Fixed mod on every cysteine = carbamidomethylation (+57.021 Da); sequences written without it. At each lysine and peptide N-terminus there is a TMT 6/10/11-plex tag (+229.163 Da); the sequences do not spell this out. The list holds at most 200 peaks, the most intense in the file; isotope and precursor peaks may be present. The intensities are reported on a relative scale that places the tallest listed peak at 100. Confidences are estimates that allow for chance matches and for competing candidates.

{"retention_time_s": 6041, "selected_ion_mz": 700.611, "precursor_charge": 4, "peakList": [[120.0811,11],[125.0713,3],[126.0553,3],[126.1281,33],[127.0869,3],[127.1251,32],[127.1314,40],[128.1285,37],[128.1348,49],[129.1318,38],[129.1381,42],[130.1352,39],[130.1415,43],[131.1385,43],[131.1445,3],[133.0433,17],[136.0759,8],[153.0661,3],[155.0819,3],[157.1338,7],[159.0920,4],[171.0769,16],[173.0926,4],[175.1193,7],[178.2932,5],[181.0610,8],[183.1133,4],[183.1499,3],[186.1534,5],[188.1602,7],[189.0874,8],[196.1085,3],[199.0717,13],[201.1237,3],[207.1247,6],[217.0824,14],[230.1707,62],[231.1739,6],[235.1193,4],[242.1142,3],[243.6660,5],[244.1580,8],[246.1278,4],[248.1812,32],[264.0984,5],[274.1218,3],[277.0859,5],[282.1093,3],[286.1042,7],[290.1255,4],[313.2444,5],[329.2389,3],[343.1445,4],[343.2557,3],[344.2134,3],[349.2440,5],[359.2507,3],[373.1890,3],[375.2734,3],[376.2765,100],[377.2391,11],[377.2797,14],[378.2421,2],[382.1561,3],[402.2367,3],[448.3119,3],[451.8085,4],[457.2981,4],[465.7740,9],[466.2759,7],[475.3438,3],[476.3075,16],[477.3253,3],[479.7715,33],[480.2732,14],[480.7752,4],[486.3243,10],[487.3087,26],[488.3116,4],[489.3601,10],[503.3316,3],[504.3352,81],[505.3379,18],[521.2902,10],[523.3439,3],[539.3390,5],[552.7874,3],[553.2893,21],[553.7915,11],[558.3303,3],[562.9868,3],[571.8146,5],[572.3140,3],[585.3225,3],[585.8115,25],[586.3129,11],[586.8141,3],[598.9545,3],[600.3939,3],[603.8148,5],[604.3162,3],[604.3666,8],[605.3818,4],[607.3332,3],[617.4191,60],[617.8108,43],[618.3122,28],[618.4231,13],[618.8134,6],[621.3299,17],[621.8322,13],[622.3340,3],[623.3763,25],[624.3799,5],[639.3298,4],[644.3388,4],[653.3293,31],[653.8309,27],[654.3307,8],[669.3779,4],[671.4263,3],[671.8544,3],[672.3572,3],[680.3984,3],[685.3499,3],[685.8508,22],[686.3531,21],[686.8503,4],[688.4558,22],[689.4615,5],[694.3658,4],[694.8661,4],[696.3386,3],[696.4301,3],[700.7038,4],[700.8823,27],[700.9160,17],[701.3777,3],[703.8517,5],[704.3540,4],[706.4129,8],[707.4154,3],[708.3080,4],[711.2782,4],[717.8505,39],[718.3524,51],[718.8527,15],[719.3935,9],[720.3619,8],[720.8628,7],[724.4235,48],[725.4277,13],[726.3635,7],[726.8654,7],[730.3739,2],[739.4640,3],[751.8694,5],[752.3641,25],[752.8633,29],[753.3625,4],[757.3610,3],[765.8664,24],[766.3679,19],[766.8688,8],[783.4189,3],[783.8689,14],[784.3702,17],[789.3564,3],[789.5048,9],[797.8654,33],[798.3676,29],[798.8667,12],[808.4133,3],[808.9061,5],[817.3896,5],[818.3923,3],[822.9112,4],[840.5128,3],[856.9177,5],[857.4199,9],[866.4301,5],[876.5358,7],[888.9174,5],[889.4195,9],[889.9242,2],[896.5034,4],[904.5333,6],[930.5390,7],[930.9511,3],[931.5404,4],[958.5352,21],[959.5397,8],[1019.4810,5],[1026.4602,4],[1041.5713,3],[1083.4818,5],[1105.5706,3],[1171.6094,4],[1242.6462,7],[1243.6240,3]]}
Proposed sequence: FVFTPHM[Oxidation]EAECLSESTALQK, 99%
PTMs: oxidation on M7
Molecular formula: C118[13C]8H197N27[15N]2O38S2
Monoisotopic mass: 2798.4025 Da
Bond coverage: 16 of 19
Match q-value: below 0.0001
Protein match: Fatty acid synthase (Fasn, P19096)
Protein positions: 1118-1137
Species: Mus musculus
What each peak is: imm F (120.0811); reporter (126.1281); reporter (127.1251); reporter (127.1314); reporter (128.1285); reporter (128.1348); reporter (129.1318); reporter (129.1381); reporter (130.1352); reporter (130.1415); reporter (131.1385); reporter (131.1445); imm C(cam) (133.0433); int TA-H2O (155.0819); int ST-H2O (171.0769); int TA (173.0926); int LS-H2O (183.1133); int ST (189.0874); int SE-H2O (199.0717); int LS (201.1237); int PH-CO (207.1247); int SE (217.0824); cleaved tag (230.1707); cleaved tag+i (231.1739); int PH (235.1193); y2-NH3²⁺ (244.1580); int CL-CO (246.1278); int CL (274.1218); int M[Oxidation]E (277.0859); a1 (349.2440); y1-NH3 (359.2507); y1 (376.2765); b1 (377.2391); y1+i (377.2797); b1+i (378.2421); int PHM[Oxidation] (382.1561); a2 (448.3119); b2 (476.3075); b6²⁺ (479.7715); b6²⁺+i (480.2732); b6²⁺+2i (480.7752); y2-H2O (486.3243); y2-NH3 (487.3087); y2-NH3+i (488.3116); y2 (504.3352); y2+i (505.3379); b7²⁺ (553.2893); b7²⁺+i (553.7915); y3-NH3 (600.3939); y3 (617.4191); b8²⁺ (617.8108); b8²⁺+i (618.3122); y3+i (618.4231); b8²⁺+2i (618.8134); b3 (623.3763); b3+i (624.3799); b9²⁺ (653.3293); b9²⁺+i (653.8309); b9²⁺+2i (654.3307); y4-NH3 (671.4263); y4 (688.4558); y4+i (689.4615); a4 (696.4301); b4-H2O (706.4129); b4-H2O+i (707.4154); int PHM[Oxidation]EAE (711.2782); b10²⁺ (717.8505); b10²⁺+i (718.3524); b10²⁺+2i (718.8527); b4 (724.4235); b4+i (725.4277); y5 (789.5048); b11²⁺ (797.8654); b11²⁺+i (798.3676); b11²⁺+2i (798.8667); y6 (876.5358); b13-H2O²⁺ (888.9174); b13-H2O²⁺+i (889.4195); b13-H2O²⁺+2i (889.9242); a6 (930.5390); a6+i (931.5404); b6 (958.5352); b6+i (959.5397); b7-CH4SO (1041.5713); b7 (1105.5706)

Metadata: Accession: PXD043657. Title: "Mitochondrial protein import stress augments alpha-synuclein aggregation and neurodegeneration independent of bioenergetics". The sample was obtained from Mus musculus. The sample: material: spinal cord, Triton X-100 insoluble fraction; extract: 0.5% Triton X-100 insoluble fraction. For digestion, trypsin was used. MS instrument: Orbitrap Fusion Lumos.